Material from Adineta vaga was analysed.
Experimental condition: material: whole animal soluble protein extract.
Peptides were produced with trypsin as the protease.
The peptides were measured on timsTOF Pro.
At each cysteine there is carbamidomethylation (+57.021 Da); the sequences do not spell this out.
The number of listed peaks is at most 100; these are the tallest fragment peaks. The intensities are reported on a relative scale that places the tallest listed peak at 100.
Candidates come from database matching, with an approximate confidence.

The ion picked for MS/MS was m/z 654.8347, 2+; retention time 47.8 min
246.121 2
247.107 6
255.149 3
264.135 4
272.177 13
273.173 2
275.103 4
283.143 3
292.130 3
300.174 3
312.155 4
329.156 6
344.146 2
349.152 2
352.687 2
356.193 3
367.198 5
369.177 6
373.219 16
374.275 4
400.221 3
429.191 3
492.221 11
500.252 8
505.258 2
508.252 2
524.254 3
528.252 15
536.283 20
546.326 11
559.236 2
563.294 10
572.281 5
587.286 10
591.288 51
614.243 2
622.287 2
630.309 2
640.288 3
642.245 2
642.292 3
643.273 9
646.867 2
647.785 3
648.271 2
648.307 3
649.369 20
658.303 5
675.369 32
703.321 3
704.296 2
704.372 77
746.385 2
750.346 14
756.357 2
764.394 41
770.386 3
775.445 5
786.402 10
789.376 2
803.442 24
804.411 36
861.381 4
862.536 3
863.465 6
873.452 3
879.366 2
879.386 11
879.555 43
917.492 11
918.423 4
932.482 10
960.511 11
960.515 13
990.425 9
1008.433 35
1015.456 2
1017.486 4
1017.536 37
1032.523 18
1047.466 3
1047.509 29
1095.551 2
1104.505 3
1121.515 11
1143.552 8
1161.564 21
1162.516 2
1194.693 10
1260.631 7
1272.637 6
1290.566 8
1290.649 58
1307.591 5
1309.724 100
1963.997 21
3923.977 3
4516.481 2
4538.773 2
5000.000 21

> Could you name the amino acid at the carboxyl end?
That is arginine (R).

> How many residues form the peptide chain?
Its length is 11 residues.

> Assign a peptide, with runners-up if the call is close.
1. QYGPVDLYPTR (very strong, 98%)

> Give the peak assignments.
y6+ (764.394) | y9+ (1017.536) | y5+ (649.369) | y4+ (536.283) | y3+ (373.219) | y8+ (960.515) | b6-NH3+ (643.273) | y7+ (863.465) | a2+ (264.135) | b2-NH3+ (275.103) | y3-NH3+ (356.193) | b6-H2O+ (642.292) | b2+ (292.130) | b7-NH3+ (756.357) | b3+ (349.152) | y6-H2O+ (746.385)
Likely co-fragmented peptide: RGDYVLVEDIEEGDKVK (3+), giving b3+ (329.156) | y3+ (374.275) | b4+ (492.221) | y5+ (546.326) | b5+ (591.288) | y6+ (675.369) | b6+ (704.372) | b7+ (803.442) | y7+ (804.411) | y8+ (917.492) | b8+ (932.482) | y9+ (1032.523) | b9+ (1047.509) | y10+ (1161.564) | y11+ (1260.631)